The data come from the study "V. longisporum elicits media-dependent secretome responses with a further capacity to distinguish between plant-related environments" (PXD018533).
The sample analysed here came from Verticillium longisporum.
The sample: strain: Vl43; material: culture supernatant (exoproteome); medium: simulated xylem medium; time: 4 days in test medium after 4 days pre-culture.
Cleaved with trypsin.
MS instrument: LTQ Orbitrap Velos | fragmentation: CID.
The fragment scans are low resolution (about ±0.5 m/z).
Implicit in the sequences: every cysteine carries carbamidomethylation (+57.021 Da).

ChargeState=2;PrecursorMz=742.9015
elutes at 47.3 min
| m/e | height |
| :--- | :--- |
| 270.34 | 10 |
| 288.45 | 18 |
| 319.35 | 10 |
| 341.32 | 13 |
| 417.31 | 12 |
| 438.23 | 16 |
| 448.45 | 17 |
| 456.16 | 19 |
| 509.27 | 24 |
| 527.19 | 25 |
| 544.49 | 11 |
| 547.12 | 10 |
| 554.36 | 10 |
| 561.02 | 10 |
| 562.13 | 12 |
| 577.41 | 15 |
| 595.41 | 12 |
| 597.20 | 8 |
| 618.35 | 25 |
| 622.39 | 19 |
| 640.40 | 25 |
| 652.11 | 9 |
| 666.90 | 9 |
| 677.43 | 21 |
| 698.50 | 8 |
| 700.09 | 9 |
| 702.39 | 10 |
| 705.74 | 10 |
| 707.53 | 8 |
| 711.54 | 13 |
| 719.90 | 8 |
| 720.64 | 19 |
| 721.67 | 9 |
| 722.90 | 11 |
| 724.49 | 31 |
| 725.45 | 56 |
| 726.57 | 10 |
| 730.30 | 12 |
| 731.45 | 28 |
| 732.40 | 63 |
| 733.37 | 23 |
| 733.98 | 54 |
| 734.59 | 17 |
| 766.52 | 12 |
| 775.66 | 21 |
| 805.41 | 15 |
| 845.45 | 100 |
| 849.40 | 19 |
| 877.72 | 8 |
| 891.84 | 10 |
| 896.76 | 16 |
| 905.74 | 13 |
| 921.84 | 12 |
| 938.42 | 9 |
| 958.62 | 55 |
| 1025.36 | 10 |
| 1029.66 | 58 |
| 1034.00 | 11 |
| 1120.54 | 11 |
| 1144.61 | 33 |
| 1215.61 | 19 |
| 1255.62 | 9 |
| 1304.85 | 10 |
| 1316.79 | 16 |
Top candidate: PATADAIINAVETAK, 99%
Modified residues: none
Calculated mass: 1483.7882 Da
Error: +0.2 ppm
Intensity explained: 54%
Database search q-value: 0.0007
Observed mass: 1483.788 Da
Peptide ends: one end was not made by the enzyme
Order taken from the database: P1-A2, T13-K15
Annotation: b_3 = 270.34, y_3 = 319.35, b_4 = 341.32, b_5-H2O = 438.23, y_4 = 448.45, b_5 = 456.16, b_6-H2O = 509.27, b_6 = 527.19, y_5 = 547.12, y_6 = 618.35, b_7-H2O = 622.39, b_7 = 640.40, y_7 = 732.40, y_7 isotope = 733.37, p-H2O++ = 733.98, y_8 = 845.45, b_9-H2O = 849.40, b_10 = 938.42, y_9 = 958.62, y_10 = 1029.66, y_11 = 1144.61, y_12 = 1215.61, y_13 = 1316.79